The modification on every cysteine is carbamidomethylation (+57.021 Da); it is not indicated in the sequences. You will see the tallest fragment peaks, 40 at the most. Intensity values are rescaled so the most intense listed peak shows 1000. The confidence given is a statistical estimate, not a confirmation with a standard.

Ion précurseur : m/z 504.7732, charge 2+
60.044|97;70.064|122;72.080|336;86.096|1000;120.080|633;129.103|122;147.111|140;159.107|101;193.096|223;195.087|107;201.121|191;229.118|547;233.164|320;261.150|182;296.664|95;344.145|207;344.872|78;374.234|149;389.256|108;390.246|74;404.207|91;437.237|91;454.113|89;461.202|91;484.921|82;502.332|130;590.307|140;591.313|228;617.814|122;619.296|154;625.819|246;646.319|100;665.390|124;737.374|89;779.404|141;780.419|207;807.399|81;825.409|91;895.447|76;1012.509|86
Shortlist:
#1 LDDYLLTR (confident)
Chemical formula: C45H73N11O15; Calculated mass: 1007.5288 Da; Cleavages seen: 5 of 7; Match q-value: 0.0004; Protein match: Elongation factor 1-delta (L484_005497, W9RY62); Position in protein: 17-24; Observed mass: 1007.532 Da
Labelled peaks:
86.096,immonium L/I
201.121,a2+
229.118,b2+
344.145,b3+
389.256,y3+
502.332,y4+
665.390,y5+
780.419,y6+
895.447,y7+

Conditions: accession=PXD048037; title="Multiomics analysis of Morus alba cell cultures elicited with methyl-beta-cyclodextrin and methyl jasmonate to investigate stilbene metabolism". Derived from Morus alba. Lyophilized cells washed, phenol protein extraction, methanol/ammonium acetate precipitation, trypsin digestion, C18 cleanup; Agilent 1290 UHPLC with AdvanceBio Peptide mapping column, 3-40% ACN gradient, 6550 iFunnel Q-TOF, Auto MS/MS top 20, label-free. Experimental condition: material: suspension culture cells; extract: total protein, phenol extraction, tryptic digest. Digestion: trypsin. Mass spectrometer 6550 iFunnel Q-TOF LC/MS, fragmentation CID.